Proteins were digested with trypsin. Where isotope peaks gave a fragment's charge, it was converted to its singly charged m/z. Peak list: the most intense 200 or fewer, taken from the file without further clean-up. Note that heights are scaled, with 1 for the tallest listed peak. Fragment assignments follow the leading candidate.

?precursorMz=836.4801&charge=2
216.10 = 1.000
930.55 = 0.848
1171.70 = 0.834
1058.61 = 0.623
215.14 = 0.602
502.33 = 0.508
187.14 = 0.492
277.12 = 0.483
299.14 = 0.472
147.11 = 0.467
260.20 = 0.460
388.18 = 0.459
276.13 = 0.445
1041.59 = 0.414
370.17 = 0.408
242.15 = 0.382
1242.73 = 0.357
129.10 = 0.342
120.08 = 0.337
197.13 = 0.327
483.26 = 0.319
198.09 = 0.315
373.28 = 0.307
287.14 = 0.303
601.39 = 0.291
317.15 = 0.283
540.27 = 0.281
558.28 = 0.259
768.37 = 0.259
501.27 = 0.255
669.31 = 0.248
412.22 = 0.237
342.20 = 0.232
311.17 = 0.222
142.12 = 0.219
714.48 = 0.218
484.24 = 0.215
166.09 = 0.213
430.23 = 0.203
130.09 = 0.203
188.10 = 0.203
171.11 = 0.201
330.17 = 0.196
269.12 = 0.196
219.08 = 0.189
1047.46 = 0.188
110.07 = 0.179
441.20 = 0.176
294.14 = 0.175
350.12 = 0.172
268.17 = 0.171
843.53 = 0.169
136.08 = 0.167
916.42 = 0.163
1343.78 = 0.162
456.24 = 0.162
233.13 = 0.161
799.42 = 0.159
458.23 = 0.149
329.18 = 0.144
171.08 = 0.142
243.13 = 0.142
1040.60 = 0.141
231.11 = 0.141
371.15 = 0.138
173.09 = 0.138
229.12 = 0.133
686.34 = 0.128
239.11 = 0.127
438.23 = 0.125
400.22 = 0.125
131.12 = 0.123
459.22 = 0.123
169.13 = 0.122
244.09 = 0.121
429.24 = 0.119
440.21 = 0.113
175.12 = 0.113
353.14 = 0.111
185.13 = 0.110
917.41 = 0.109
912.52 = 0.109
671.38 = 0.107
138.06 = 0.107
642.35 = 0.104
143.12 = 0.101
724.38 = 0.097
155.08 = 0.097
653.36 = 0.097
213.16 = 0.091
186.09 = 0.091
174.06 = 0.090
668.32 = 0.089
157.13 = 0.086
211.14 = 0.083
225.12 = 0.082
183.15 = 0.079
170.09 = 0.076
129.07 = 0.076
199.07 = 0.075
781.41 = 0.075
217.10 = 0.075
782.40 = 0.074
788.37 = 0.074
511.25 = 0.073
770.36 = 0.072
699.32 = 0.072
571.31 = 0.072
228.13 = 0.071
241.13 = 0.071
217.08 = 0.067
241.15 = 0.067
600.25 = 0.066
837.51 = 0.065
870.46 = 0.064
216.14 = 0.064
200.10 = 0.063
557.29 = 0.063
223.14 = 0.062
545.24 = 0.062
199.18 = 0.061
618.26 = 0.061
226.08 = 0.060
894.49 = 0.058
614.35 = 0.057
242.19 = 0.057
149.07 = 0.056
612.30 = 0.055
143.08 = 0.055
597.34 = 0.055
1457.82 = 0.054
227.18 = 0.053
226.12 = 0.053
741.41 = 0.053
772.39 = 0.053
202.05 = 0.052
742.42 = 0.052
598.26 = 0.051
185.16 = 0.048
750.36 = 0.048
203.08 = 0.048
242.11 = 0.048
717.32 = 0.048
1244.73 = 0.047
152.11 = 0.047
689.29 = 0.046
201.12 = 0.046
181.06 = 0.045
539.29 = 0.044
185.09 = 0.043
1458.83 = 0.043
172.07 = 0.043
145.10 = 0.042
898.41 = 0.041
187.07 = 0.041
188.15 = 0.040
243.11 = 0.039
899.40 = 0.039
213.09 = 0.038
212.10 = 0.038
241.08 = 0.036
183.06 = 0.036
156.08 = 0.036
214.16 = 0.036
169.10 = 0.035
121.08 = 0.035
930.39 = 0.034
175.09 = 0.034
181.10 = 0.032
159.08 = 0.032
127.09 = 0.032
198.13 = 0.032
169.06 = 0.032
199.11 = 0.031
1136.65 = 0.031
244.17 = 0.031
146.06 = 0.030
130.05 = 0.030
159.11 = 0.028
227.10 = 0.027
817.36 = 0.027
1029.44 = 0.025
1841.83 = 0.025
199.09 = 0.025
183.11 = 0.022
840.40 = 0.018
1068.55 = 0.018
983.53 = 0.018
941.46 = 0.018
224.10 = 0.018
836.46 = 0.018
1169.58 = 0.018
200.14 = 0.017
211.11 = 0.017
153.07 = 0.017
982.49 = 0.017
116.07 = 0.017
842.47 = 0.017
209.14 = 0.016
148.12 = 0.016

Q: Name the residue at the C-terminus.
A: K (lysine).

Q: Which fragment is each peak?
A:
m/z 129.10: y1-18
m/z 130.09: y1-17
m/z 147.11: y1
m/z 148.12: y1+i
m/z 187.14: a2
m/z 188.15: a2+i
m/z 197.13: b2-18
m/z 198.13: b2-18+i
m/z 215.14: b2
m/z 216.14: b2+i
m/z 242.19: y2-18
m/z 260.20: y2
m/z 269.12: internal-NTA-18
m/z 287.14: internal-NTA
m/z 299.14: internal-TNT-18
m/z 311.17: b3-18
m/z 317.15: internal-TNT
m/z 329.18: b3
m/z 330.17: internal-SEL
m/z 342.20: internal-ELV
m/z 373.28: y3
m/z 388.18: internal-TNTA
m/z 400.22: internal-NTAL
m/z 412.22: b4-18
m/z 429.24: internal-SELV
m/z 430.23: b4
m/z 458.23: internal-LQSE
m/z 483.26: b5-18
m/z 484.24: b5-17
m/z 501.27: b5
m/z 502.33: y4
m/z 601.39: y5
m/z 614.35: b6
m/z 714.48: y6
m/z 843.53: y7
m/z 930.55: y8
m/z 941.46: b9-17
m/z 1040.60: y9-18
m/z 1041.59: y9-17
m/z 1058.61: y9
m/z 1171.70: y10
m/z 1242.73: y11
m/z 1343.78: y12
m/z 1457.82: y13
m/z 1458.83: y13+i

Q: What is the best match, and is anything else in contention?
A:
1. ITNTALQSELVEILK: 99%

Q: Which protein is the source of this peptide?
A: Cullin-5 (SFRICE_001665, A0A2H1VHL8, Spodoptera frugiperda), residues 733 to 747 (not unique: other genes encoding it, 2).

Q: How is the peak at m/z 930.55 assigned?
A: It is y8 at m/z 930.55: the last 8 residues (SELVEILK), charge 1+.

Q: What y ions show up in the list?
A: y1, y2, y3, y4, y5, y6, y7, y8, y9, y10, y11, y12 and y13.

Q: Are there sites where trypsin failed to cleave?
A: No missed sites.